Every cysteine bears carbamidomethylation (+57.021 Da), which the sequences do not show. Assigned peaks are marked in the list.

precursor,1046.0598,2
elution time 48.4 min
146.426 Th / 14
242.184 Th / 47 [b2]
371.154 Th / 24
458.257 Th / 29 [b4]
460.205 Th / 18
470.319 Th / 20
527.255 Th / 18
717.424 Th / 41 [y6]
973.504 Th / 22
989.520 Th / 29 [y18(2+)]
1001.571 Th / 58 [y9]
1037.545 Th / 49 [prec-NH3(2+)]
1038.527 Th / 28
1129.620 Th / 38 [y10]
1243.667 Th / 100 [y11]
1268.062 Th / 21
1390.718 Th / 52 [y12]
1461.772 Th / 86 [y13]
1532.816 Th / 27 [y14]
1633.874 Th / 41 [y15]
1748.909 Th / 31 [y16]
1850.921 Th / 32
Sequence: LKTDTAAFNQGNLAETLRK (prob. 99%)
Elemental formula: C90H151N27O30
Calculated monoisotopic mass: 2090.1120 Da
Mass error: -3.3 ppm
Explained intensity: 76%
Taxon: Nitrospira moscoviensis
Residues the ladder does not order: G11-L13, A14-K19

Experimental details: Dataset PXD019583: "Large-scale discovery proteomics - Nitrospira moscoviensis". The sample material stems from Nitrospira moscoviensis. Proteins were proteolysed with trypsin. Spectrometer: Q Exactive.